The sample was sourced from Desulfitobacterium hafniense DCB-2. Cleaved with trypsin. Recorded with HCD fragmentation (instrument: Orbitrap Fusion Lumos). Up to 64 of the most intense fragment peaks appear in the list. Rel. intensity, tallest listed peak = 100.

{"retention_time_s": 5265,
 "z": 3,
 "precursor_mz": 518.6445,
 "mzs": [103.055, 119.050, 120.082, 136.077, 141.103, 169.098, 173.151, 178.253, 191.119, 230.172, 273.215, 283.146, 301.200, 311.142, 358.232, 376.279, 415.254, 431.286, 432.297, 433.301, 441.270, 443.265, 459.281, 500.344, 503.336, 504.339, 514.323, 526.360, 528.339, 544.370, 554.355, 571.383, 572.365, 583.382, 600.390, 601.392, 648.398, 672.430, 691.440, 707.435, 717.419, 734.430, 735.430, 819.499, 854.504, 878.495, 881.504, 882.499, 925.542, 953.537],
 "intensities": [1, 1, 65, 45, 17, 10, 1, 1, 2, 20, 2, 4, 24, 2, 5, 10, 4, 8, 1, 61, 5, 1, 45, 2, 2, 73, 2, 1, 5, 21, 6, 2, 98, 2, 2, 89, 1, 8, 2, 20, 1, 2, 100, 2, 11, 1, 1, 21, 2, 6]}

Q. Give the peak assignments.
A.
120.08 immonium F
136.08 immonium Y
141.10 internal AP-CO
169.10 internal AP
230.17 intact tag
273.22 a1
283.15 internal YF-CO
301.20 y4 2+
311.14 internal YF
358.23 b2
376.28 y1
431.29 a3
433.30 y2
441.27 b3-H2O
459.28 b3
504.34 y3
544.37 a4
554.36 b4-H2O
572.37 b4
583.38 y4-H2O
601.39 y4
672.43 y5
707.44 a5
717.42 b5-H2O
735.43 b5
819.50 y6
854.50 a6
882.50 b6
925.54 a7
953.54 b7

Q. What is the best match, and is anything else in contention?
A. [+229.1629]-AGTIYFAPAGK[+229.1629]
ID confidence: almost certain

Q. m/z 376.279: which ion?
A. m/z 376.279 is labelled y1, which refers to the last residue (K), charge 1+.

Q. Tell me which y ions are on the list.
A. y1, y2, y3, y4, y5 and y6.

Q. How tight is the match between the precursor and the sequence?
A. The calculated value is m/z 518.6412, and the resulting error is +6.3 ppm.